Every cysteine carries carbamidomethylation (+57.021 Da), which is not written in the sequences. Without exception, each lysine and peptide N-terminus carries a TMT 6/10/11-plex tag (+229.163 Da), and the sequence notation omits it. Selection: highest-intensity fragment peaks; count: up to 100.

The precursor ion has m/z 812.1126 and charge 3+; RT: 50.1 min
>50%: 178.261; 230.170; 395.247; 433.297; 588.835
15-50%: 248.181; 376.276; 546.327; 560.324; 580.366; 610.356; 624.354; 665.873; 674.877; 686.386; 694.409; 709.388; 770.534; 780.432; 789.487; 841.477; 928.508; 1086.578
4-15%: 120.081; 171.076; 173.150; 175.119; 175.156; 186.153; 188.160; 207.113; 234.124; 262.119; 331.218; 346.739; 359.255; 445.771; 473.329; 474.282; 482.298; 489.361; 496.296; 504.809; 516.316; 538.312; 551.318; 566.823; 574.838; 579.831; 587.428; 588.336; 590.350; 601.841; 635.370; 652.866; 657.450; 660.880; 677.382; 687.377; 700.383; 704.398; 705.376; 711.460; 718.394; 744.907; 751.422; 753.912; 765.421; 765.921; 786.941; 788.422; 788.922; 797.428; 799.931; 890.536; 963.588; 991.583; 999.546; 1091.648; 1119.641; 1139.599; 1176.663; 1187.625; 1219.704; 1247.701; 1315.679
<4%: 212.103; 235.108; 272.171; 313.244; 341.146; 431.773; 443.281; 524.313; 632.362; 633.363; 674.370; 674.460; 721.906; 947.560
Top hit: KSDTTQGATSASFNFGK
Estimated probability: 99%
Modified residues: only the fixed ones
Formula: C98[13C]12H175N24[15N]3O34
Mass error: +2.1 ppm
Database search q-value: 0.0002
Precursor neutral mass: 2433.316 Da
Matched peaks: 376.276 = y(1) | 433.297 = y(2) | 580.366 = y(3) | 694.409 = y(4) | 841.477 = y(5) | 928.508 = y(6) | 999.546 = y(7) | 1086.578 = y(8) | 1187.625 = y(9) | 1315.679 = y(11) | 587.428 = b(1) | 674.460 = b(2) | 789.487 = b(3) | 395.247 = b(3)(2+) | 890.536 = b(4) | 445.771 = b(4)(2+) | 991.583 = b(5) | 496.296 = b(5)(2+) | 1119.641 = b(6) | 560.324 = b(6)(2+) | 1176.663 = b(7) | 588.835 = b(7)(2+) | 1247.701 = b(8) | 624.354 = b(8)(2+) | 674.877 = b(9)(2+) | 718.394 = b(10)(2+) | 753.912 = b(11)(2+) | 797.428 = b(12)(2+) | 677.382 = y(4)-NH3 | 551.318 = b(6)-H2O(2+) | 579.831 = b(7)-H2O(2+) | 665.873 = b(9)-H2O(2+) | 709.388 = b(10)-H2O(2+) | 744.907 = b(11)-H2O(2+) | 788.422 = b(12)-H2O(2+) | 963.588 = a(5) | 1091.648 = a(6) | 1219.704 = a(8) | 207.113 = int SF-CO | 234.124 = int FN-CO | 235.108 = int SF | 262.119 = int FN | 120.081 = imm. F | 230.170 = cleaved tag | 788.922 = b(12)-H2O(2+) iso1

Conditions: Organism(s): Cricetulus griseus. Recorded for this sample: tmt channels: CHO-K1-IgG cells, CHL-YN-IgG cells, lung tissue (triplicates); fraction: 12. The sample was digested using trypsin. Acquisition: HCD on Orbitrap Fusion Lumos.